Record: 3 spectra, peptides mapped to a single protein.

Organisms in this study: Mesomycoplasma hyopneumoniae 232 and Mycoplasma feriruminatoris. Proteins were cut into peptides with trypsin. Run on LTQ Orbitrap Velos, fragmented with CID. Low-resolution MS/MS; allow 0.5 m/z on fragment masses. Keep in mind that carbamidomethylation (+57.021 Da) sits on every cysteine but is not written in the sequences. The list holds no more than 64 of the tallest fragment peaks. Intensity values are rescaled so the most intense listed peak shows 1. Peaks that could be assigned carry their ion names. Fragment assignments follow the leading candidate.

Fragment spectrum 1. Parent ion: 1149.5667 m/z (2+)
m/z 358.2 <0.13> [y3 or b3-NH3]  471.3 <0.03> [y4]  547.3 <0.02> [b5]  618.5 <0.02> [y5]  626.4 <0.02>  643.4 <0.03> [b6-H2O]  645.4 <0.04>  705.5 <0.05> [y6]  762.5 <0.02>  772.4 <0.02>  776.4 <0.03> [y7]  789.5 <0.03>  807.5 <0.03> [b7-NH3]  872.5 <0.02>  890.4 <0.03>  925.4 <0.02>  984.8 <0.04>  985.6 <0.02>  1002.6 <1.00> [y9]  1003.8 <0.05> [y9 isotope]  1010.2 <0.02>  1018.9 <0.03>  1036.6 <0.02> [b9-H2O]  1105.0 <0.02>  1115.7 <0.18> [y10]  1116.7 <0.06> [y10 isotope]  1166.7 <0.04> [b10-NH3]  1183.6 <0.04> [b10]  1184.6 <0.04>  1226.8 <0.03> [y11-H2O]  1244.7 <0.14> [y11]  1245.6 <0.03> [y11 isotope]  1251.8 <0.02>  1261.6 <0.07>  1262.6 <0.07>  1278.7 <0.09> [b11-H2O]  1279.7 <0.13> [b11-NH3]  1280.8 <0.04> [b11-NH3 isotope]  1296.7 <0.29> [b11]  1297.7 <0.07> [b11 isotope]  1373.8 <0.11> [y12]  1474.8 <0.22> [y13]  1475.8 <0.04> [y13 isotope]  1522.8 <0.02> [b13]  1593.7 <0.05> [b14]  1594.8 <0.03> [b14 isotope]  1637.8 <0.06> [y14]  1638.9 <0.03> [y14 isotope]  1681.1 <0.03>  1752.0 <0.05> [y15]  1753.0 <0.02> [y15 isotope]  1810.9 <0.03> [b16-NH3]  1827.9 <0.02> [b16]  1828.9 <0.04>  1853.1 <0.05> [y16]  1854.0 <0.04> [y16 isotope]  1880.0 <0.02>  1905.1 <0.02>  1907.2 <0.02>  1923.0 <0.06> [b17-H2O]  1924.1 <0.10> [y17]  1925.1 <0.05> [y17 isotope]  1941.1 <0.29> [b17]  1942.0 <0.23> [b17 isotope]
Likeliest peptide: FNLATNYTEEIPEASFIPNK
Estimated probability: 0.99

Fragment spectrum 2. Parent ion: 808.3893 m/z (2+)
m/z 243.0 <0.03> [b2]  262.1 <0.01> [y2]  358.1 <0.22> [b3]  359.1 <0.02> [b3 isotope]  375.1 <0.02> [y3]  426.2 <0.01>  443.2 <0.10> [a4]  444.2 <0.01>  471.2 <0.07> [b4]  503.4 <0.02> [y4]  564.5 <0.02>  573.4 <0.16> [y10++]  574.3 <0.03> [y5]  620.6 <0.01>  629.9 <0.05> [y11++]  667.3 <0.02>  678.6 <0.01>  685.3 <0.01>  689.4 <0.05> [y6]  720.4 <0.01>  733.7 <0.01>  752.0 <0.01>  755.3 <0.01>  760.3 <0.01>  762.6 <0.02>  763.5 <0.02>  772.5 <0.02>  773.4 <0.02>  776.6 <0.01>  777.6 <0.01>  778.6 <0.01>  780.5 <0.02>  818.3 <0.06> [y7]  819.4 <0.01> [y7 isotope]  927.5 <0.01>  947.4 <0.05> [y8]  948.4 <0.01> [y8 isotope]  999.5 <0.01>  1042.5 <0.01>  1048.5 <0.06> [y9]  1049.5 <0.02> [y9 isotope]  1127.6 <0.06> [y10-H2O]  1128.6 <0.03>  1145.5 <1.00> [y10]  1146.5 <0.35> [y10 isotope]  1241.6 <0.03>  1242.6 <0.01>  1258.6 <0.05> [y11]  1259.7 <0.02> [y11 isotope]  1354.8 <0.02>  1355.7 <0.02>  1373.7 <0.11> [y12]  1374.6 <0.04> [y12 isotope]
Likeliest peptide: IEDLPTEEDAQIDK
Estimated probability: 0.99

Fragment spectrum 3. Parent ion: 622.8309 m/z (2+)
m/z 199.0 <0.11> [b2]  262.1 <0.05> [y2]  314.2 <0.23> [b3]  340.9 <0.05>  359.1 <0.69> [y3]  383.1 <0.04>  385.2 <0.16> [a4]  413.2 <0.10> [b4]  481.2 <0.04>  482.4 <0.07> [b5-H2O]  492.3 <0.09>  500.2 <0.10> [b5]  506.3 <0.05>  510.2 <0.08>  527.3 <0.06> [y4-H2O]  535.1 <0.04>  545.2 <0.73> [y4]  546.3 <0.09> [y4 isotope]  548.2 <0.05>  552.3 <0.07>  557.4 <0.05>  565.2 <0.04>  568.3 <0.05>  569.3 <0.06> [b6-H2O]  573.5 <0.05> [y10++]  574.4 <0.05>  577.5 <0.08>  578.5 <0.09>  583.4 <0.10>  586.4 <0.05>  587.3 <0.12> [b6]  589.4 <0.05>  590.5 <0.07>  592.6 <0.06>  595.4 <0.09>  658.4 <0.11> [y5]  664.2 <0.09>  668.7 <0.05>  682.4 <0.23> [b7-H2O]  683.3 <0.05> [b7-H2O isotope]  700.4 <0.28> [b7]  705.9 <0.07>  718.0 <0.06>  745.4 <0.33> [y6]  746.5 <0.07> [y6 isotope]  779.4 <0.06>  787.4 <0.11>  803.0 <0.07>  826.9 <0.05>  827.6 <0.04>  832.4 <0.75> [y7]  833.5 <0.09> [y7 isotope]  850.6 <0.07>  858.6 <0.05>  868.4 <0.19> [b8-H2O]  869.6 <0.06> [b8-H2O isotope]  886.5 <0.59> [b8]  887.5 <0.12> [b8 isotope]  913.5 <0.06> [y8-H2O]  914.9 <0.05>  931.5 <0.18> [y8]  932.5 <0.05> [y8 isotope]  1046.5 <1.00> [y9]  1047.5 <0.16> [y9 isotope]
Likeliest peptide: VVDVSSLWPDK
Estimated probability: 0.99

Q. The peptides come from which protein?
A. Uncharacterized protein (mhp535, Q600C1, Mesomycoplasma hyopneumoniae).

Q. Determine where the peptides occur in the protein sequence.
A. FNLATNYTEEIPEASFIPNK (99-118), VVDVSSLWPDK (222-232), IEDLPTEEDAQIDK (459-472).

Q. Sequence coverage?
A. Covered: 45 of 558 residues = 8%.